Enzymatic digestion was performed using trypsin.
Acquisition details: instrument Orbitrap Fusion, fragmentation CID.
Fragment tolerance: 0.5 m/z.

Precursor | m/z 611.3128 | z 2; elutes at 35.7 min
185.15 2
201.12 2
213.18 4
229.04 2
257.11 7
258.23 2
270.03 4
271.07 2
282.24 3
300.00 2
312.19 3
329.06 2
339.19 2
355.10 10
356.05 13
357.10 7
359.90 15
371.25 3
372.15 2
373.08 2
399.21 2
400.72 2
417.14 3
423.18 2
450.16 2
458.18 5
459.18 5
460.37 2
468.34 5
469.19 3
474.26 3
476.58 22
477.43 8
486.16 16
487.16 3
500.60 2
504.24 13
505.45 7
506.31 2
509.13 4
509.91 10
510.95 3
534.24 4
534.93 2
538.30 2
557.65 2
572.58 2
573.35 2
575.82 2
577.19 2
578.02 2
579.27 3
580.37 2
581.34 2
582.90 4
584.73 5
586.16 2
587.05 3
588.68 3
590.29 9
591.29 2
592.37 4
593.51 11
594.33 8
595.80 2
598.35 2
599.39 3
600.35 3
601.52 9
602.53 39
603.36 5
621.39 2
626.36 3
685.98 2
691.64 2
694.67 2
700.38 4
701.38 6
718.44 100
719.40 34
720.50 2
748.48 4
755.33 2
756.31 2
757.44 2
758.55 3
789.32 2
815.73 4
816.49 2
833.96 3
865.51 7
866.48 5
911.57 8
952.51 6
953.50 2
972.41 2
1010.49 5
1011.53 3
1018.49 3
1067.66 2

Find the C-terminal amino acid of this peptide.
Lysine, i.e. K.

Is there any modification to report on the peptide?
None.

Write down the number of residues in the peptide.
A total of 11 residues.

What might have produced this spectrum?
1. GPDSFPFNGRK - very strong, 99%

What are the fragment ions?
[(474.26, "y4"), (718.44, "y6"), (359.90, "y6^2"), (865.51, "y7"), (952.51, "y8"), (476.58, "y8^2"), (270.03, "b3"), (504.24, "b5"), (748.48, "b7"), (701.38, "y6-17"), (339.19, "b4-18"), (486.16, "b5-18"), (602.53, "p-18^2"), (487.16, "b5-18+i"), (719.40, "y6+i"), (866.48, "y7+i"), (953.50, "y8+i")]

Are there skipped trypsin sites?
It contains 1, located after R10.

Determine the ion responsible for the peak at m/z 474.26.
For m/z 474.26, the assignment is y4: the last 4 residues (NGRK), charge 1+.

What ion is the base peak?
mz=718.44; ion=y6; description=the last 6 residues (PFNGRK), charge 1+

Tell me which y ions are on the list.
y4, y6, y7 and y8.